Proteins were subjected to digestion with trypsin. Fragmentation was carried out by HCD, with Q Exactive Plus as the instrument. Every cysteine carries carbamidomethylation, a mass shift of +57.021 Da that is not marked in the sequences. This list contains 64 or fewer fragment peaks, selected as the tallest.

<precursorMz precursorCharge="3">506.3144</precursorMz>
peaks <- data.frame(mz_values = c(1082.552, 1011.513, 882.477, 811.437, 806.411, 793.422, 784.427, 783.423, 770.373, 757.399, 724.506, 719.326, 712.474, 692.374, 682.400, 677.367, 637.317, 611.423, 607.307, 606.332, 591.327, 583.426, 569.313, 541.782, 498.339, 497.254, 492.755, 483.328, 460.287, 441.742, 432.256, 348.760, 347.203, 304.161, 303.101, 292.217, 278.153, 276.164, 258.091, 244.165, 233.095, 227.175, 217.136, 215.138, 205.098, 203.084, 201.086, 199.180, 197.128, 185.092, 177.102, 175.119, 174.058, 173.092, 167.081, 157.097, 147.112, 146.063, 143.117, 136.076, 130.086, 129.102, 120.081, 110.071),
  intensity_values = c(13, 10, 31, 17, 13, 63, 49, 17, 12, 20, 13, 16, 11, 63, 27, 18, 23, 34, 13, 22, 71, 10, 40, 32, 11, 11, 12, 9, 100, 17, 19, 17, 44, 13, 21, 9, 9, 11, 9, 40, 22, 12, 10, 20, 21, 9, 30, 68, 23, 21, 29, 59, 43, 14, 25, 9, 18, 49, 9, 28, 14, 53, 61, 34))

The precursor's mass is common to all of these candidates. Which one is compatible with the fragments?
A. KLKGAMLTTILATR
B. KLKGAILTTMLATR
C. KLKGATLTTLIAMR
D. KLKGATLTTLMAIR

(B)

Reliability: confident
Ions assigned: 175.12 y1+; 276.16 y2+; 347.20 y3+; 460.29 y4+; 498.34 b5+; 583.43 a6+; 591.33 y5+; 611.42 b6+; 692.37 y6+; 724.51 b7+; 793.42 y7+